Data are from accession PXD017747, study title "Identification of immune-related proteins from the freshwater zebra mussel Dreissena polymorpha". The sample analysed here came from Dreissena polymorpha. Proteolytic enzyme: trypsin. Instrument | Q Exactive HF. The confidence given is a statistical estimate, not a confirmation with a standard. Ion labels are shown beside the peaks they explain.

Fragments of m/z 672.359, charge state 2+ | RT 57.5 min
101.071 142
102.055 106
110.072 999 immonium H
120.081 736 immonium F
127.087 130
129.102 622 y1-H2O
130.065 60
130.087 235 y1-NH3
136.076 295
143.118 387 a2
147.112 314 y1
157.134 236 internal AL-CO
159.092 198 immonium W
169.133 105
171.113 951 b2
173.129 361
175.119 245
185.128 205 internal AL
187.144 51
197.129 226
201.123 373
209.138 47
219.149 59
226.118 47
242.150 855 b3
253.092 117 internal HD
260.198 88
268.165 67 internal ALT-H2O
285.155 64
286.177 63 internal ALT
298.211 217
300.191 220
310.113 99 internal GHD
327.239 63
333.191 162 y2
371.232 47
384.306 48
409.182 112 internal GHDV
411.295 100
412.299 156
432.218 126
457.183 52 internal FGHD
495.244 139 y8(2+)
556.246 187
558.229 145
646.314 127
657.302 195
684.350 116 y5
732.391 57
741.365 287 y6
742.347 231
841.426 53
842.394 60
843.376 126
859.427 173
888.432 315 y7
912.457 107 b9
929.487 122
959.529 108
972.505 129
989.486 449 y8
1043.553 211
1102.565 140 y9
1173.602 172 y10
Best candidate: VAALTFGHDVWK (0.99)
Modifications: none
Bonds covered: 9 of 11
Stretches of unproven order: V1-A2, H8-D9